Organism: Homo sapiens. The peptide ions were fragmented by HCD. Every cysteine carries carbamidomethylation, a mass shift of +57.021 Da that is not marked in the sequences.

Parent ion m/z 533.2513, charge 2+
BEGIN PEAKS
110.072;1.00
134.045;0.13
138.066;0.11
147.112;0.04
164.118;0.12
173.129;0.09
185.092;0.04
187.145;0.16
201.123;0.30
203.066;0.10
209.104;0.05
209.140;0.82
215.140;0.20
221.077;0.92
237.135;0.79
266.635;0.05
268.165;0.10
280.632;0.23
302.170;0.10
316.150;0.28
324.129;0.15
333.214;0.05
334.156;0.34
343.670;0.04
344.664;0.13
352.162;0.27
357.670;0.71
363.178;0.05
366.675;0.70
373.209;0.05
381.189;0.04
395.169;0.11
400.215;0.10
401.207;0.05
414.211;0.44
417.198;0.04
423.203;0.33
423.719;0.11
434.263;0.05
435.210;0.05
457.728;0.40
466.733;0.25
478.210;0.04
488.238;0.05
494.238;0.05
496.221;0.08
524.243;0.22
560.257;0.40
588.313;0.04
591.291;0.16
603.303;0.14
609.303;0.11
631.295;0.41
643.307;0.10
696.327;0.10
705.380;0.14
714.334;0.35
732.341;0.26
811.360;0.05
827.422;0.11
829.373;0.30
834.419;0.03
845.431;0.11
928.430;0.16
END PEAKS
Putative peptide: HVDAHATLSD
Estimated confidence: confident
Elemental formula: C44H68N14O17 | Matched intensity: 88% | Bond coverage: 9 of 9 | Observed mass: 1064.488 Da | Residues the ladder does not order: none
Fragment annotation:
- imm. H, 110.072
- y2, 221.077
- a2, 209.140
- b2, 237.135
- y7^2+, 357.670
- b7^2+, 366.675
- b8-18^2+, 414.211
- b6, 631.295
- b5, 560.257
- b9-18^2+, 457.728
- y7, 714.334
- y3, 334.156
- b4, 423.203
- y8, 829.373
- int(LS), 201.123
- b6^2+, 316.150
- b3, 352.162
- b7, 732.341
- b9^2+, 466.733
- b5^2+, 280.632
- parent-18^2+, 524.243
- int(TL), 215.140
- y9, 928.430
- int(TL-28), 187.145
- int(DAH), 324.129
- a6, 603.303
- y1, 134.045
- int(DAHA), 395.169
- b8-18, 827.422
- b8, 845.431
- y7-18, 696.327
- y6, 643.307
- y2-18, 203.066
- int(TLS), 302.170
- int(LS-28), 173.129
- int(ATLS), 373.209
- y8-18, 811.360
- y4, 435.210
- y5-18, 488.238
- int(AH), 209.104
- y4-18, 417.198
- int(AHAT), 381.189